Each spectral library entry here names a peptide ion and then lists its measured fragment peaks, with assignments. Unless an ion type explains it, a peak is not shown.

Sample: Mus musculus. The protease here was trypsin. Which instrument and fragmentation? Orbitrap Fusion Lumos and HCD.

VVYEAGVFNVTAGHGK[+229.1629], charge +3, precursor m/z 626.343
120.081 24 Imm-F
136.076 84 Imm-Y
171.149 59 a2+
199.144 30 b2+
228.134 7 internal-AGV
230.170 27 intact tag
235.144 8 internal-VY-CO
258.109 5 internal-EAG
262.119 24 internal-FN
263.139 7 internal-VY
265.119 28 internal-YE-CO
285.682 8 y3++
293.113 31 internal-YE
304.166 4 internal-GVF
314.192 5 y4++
329.182 5 internal-VTAG
349.711 5 y5++
357.177 4 internal-EAGV
361.188 8 internal-VFN
362.208 4 b3+
364.151 10 internal-YEA
376.276 41 y1+
400.235 15 y6++
421.172 4 internal-YEAG
433.298 67 y2+
449.770 9 y7++
506.791 7 y8++
570.356 37 y3+
571.813 4 y9-NH3++
580.325 18 y9++
658.369 7 y11++
693.889 7 y12++
698.415 52 y5+
781.452 6 y6-H2O+
799.462 100 y6+
898.530 22 y7+
1012.573 23 y8+
1159.640 20 y9+
Est. probability: 99%

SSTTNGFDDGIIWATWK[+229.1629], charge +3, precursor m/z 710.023
120.081 10 Imm-F
147.076 3 a2+
159.092 97 Imm-W
175.071 3 b2+
216.098 3 internal-TN
230.129 7 internal-WA-CO
230.170 22 intact tag
258.109 6 b3-H2O+
258.124 8 internal-WA
272.176 4 internal-IW-CO
273.120 3 internal-TNG
273.168 6 y2-NH3++
286.140 3 internal-DGI
288.083 5 internal-DDG
300.171 5 internal-IW
358.718 3 y4-H2O++
359.156 6 b4-H2O+
359.172 4 internal-WAT
376.276 100 y1+
401.167 4 internal-DDGI
435.151 3 internal-GFDD
531.205 4 b6-NH3+
548.233 3 b6+
562.355 75 y2+
645.393 6 y3-H2O+
663.403 86 y3+
678.274 3 b7-NH3+
716.429 20 y4-H2O+
734.440 50 y4+
902.508 13 y5-H2O+
903.511 13 y5-H2O+ isotope
920.518 27 y5+
964.365 4 b10-H2O+
982.375 5 b10+
1015.590 6 y6-H2O+
1016.595 6 y6-H2O+ isotope
1033.603 4 y6+
1034.606 5 y6+ isotope
1095.458 4 b11+
1096.461 4 b11+ isotope
Est. probability: 99%

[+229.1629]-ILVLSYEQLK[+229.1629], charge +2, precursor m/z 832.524
136.075 3 Imm-Y
213.159 3 internal-LV
230.170 100 intact tag
251.102 2 internal-SY
315.259 37 a1+
343.254 61 b1+
376.276 38 y1+
428.343 7 a2+
456.338 68 b2+
489.360 18 y2+
527.412 9 a3+
555.407 54 b3+
600.392 5 y3-NH3+
617.418 18 y3+
640.495 3 a4+
668.491 23 b4+
728.449 2 y4-H2O+
737.512 7 b5-H2O+
746.461 13 y4+
755.523 16 b5+
890.589 2 a6+
900.576 6 b6-H2O+
909.523 11 y5+
910.527 12 y5+ isotope
918.586 4 b6+
996.556 24 y6+
1047.629 9 b7+
1109.640 16 y7+
1175.688 6 b8+
1208.710 9 y8+
1321.793 7 y9+
Est. probability: 99%

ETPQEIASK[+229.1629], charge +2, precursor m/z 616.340
198.124 12 internal-PQ-CO
203.103 2 a2+
213.087 4 b2-H2O+
226.119 53 internal-PQ
230.114 2 internal-QE-CO
230.170 16 intact tag
231.097 1 b2+
240.098 3 internal-QE-H2O
258.109 7 internal-QE
310.140 3 b3-H2O+
327.166 7 internal-TPQ
355.161 49 internal-PQE
371.193 3 internal-QEI
376.276 21 y1+
438.199 2 b4-H2O+
443.764 8 y6-H2O++
456.210 2 b4+
463.308 52 y2+
468.246 8 internal-PQEI
492.782 6 y7-NH3++
501.296 4 y7++
516.335 3 y3-H2O+
534.345 100 y3+
567.241 2 b5-H2O+
647.429 57 y4+
758.461 10 y5-H2O+
776.471 62 y5+
886.519 2 y6-H2O+
887.503 15 y6-NH3+
904.529 11 y6+
1001.583 7 y7+
Est. probability: 99%